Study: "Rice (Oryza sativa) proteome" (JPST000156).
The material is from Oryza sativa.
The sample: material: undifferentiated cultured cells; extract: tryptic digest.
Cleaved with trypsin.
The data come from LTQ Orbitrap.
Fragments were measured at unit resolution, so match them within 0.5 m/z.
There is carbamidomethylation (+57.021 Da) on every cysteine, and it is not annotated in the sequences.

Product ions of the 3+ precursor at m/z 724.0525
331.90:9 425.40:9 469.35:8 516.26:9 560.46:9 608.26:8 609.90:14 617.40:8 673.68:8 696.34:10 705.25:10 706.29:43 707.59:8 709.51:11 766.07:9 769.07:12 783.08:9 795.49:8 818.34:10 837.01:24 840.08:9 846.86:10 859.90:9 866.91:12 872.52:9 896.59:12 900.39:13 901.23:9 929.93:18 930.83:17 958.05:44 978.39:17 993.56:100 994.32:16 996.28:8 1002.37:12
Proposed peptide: ALAGGGAAALLALAQPFSHYDR
Confidence in the match: very strong, 99%
Modifications: none
Calculated mass: 2169.1331 Da
Error: +1.2 ppm
Cleavages seen: 9 of 21
Neutral mass: 2169.136 Da
Labelled peaks:
| m/z | ion |
|---|---|
| 469.35 | b12^2 |
| 608.26 | y10-18^2 |
| 617.40 | y10^2 |
| 709.51 | y12^2 |
| 766.07 | y13^2 |
| 837.01 | y15^2 |
| 859.90 | b19^2 |
| 872.52 | y16^2 |
| 929.93 | y18^2 |
| 958.05 | y19^2 |
| 993.56 | y20^2 |